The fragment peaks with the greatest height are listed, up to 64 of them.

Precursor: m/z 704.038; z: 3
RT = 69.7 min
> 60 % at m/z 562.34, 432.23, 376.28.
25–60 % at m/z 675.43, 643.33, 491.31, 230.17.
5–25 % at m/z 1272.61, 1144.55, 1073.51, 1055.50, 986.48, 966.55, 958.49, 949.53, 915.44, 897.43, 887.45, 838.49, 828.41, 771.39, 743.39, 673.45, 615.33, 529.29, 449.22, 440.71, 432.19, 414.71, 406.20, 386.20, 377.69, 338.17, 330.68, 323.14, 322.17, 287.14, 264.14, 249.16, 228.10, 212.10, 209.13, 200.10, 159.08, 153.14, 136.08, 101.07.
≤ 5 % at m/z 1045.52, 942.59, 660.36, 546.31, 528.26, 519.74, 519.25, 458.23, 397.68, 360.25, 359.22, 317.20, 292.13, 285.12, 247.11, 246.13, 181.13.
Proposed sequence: [TMT6plex]-SDPNQGSASAQYIADK[TMT6plex] (confidence 0.99)
Calculated monoisotopic mass: 2109.0744 Da; Matched intensity: 77%; From protein: Extracellular ligand-binding receptor (Dhaf_4926, B8G0I4); Location: 160-175; Taxon: Desulfitobacterium hafniense; Measured neutral mass: 2109.092 Da; Peptide ends: one end was not made by the enzyme; Residues whose order the peaks leave open: none
Fragment matches: [(432.23, "b2"), (562.34, "y3"), (376.28, "y1"), (675.43, "y4"), (230.17, "cleaved tag"), (643.33, "b4"), (491.31, "y2"), (771.39, "b5"), (838.49, "y5"), (136.08, "Y immonium"), (915.44, "b7"), (828.41, "b6"), (529.29, "b3"), (986.48, "b8"), (159.08, "int SA"), (1073.51, "b9"), (1144.55, "b10"), (897.43, "b7-H2O"), (200.10, "int AQ"), (212.10, "int PN"), (743.39, "a5"), (1272.61, "b11"), (887.45, "a7"), (101.07, "Q immonium"), (615.33, "a4"), (966.55, "y6"), (949.53, "y6-NH3"), (1055.50, "b9-H2O"), (958.49, "a8"), (264.14, "int QY-CO"), (287.14, "int SAQ"), (292.13, "int QY"), (317.20, "b1"), (1045.52, "a9")]

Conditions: Organism: Desulfitobacterium hafniense DCB-2. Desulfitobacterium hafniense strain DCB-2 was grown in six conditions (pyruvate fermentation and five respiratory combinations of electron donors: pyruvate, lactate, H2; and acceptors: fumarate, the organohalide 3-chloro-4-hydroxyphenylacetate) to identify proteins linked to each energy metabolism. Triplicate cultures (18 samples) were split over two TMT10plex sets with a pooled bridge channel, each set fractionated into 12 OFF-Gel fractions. The sample: strain: DCB-2; material: cells; extract: OFF-Gel peptide fraction; fraction: 01. Enzyme used for proteolysis: trypsin. Tandem mass spectra were obtained on Orbitrap Fusion Lumos by means of HCD fragmentation.